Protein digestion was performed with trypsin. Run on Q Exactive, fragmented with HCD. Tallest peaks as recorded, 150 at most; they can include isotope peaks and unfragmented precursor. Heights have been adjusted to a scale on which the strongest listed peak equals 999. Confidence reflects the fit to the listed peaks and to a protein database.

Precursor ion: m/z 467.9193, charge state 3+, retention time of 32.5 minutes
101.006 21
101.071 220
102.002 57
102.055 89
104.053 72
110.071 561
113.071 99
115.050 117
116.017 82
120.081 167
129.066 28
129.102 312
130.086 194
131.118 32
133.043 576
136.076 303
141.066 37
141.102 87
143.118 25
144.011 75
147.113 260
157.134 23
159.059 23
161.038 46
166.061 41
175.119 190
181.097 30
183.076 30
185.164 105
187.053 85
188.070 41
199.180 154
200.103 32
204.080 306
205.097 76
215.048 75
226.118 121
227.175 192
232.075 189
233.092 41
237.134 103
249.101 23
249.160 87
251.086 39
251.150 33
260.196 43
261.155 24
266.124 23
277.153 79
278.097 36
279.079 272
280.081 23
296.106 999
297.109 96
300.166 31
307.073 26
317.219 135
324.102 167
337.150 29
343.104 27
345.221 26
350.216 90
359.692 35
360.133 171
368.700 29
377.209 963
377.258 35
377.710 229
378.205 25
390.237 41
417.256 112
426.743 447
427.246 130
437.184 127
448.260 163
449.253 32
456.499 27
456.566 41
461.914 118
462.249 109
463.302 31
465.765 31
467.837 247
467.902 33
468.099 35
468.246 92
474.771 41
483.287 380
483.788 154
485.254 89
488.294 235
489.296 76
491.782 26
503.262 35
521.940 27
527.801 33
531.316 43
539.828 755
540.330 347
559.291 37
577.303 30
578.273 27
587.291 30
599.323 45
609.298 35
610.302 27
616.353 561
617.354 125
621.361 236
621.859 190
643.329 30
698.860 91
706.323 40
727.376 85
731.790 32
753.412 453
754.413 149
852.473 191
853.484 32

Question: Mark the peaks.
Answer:
175.119  y1 +R
417.256  y2 +K[+114.0429]
488.294  y3 +A
616.353  y4 +Q
753.412  y5 +H
377.209  y5²⁺
852.473  y6 +V
426.743  y6²⁺
483.287  y7²⁺ +L
539.828  y8²⁺ +L
621.361  y9²⁺ +Y
324.102  b2 +C[+57.0215]Y
437.184  b3 +L
599.323  y4-NH3
300.166  y4-NH3²⁺
368.700  y5-NH3²⁺
474.771  y7-NH3²⁺
531.316  y8-NH3²⁺
133.043  a1
296.106  a2
461.914  parent-H2O³⁺
199.180  int. LL-CO
200.103  int. QA
227.175  int. LL
237.134  int. VH
249.160  int. YL-CO
266.124  int. HQ
277.153  int. YL
390.237  int. YLL
463.302  int. LLVH
101.071  imm. Q
110.071  imm. H
136.076  imm. Y
297.109  a2 isotope
377.710  y5²⁺ isotope
427.246  y6²⁺ isotope
462.249  parent-H2O³⁺ isotope
483.788  y7²⁺ isotope
489.296  y3 isotope
540.330  y8²⁺ isotope
617.354  y4 isotope
621.859  y9²⁺ isotope
754.413  y5 isotope
853.484  y6 isotope

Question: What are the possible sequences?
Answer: C[+57.0215]YLLVHQAK[+114.0429]R (99%)

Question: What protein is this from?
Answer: RNA cytosine C(5)-methyltransferase NSUN2 (Nsun2, Q1HFZ0), residues 221 to 230.

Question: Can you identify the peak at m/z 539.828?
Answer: The peak at m/z 539.828 comes from y8²⁺, that is, the last 8 residues (LLVHQAKR), charge 2+.